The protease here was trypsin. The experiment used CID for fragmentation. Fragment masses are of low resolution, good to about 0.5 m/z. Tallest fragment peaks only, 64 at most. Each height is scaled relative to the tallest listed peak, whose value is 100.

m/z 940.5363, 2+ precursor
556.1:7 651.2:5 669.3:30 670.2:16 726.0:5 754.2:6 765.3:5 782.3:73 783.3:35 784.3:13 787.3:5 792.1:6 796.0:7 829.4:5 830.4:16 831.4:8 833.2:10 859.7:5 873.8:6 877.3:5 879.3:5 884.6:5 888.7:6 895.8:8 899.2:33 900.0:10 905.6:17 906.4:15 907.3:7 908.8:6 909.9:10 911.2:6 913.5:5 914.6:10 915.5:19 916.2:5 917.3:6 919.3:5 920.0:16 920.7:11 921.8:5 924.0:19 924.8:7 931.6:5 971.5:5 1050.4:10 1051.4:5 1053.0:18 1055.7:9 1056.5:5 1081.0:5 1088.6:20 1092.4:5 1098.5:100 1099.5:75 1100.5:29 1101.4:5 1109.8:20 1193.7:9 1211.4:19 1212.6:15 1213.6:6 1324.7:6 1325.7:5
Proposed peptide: AEELLLLPGNPGGAFLIR - 90%
PTMs: none
Molecular formula: C87H142N22O24
Theoretical neutral mass: 1879.0567 Da
Bond coverage: 5 of 17
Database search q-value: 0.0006
Peak annotations:
b5: 556.1
b6-H2O: 651.2
b6: 669.3
b6 M+1: 670.2
b7: 782.3
b7 M+1: 783.3
y8: 830.4
y8 M+1: 831.4
b8: 879.3
b10: 1050.4
b10 M+1: 1051.4
y11: 1098.5
y11 M+1: 1099.5
y12: 1211.4
y12 M+1: 1212.6
y13: 1324.7
y13 M+1: 1325.7